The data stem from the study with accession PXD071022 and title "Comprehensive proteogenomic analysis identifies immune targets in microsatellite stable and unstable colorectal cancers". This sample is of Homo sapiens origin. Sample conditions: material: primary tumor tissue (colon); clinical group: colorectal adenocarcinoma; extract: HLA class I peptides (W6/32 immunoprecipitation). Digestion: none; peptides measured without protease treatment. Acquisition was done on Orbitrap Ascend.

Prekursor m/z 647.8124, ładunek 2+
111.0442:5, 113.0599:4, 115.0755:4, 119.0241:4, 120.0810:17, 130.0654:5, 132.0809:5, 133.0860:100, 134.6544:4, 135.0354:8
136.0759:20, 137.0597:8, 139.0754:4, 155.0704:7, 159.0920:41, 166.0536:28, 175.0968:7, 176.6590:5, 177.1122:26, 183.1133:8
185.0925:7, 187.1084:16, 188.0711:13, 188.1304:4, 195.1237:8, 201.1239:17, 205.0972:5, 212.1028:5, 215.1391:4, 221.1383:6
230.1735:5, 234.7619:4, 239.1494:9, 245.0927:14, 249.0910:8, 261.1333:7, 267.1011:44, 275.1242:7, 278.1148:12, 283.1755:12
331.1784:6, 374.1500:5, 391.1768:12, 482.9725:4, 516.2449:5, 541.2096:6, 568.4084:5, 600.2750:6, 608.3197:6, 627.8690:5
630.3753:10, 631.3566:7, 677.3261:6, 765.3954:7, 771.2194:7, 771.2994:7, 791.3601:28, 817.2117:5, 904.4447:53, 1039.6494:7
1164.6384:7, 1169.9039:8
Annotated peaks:
| m/z | ion |
|---|---|
| 205.10 | y1 |
| 391.18 | y2 |
| 275.12 | b2 |
| 677.33 | b6 |
| 791.36 | b7 |
| 904.44 | b8 |
| 159.09 | immonium W |
Likeliest peptide: HHASMLNIWW
Confidence: 99%
Alternatives: none found
Mods: none
Calculated monoisotopic mass: 1293.6077 Da
Error: +2.0 ppm
Backbone bonds with an ion: 5 of 9
Protein: Very long chain fatty acid elongase 5 (ELOVL5, Q9NYP7)